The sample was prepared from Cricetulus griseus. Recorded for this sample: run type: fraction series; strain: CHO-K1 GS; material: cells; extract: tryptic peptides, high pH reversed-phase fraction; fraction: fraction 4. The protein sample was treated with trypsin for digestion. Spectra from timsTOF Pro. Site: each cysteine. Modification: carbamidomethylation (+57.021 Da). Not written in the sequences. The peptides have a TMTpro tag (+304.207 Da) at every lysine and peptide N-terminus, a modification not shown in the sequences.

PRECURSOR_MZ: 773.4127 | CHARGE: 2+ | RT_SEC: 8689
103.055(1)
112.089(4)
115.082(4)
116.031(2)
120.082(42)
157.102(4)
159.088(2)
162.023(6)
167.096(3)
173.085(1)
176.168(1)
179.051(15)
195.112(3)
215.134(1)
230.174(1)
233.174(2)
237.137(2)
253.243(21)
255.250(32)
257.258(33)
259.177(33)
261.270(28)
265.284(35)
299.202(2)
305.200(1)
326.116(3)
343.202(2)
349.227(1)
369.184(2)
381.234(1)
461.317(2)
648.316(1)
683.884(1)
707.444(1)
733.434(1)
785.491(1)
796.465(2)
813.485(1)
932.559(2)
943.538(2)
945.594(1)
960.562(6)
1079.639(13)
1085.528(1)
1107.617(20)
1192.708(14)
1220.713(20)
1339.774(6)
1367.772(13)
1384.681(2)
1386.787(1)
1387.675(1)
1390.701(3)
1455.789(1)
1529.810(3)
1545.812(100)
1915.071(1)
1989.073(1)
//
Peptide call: RPPSAFFLFC 0.99
Formula: C68[13C]7H109N15[15N]2O16S
Theoretical neutral mass: 1544.8134 Da
Share of listed intensity explained: 28%
Bonds covered: 6 of 9
Termini: one end was not made by the enzyme
Fragment ions:
imm. F 120.082
b(7) 1107.617
b(8) 1220.713
y(1) 179.051
a(7) 1079.639
b(9) 1367.772
b(6) 960.562
y(2) 326.116
b(1) 461.317
b(6)-17 943.538
b(5)-17 796.465
a(6) 932.559
y(9) 1085.528
a(5) 785.491
b(5) 813.485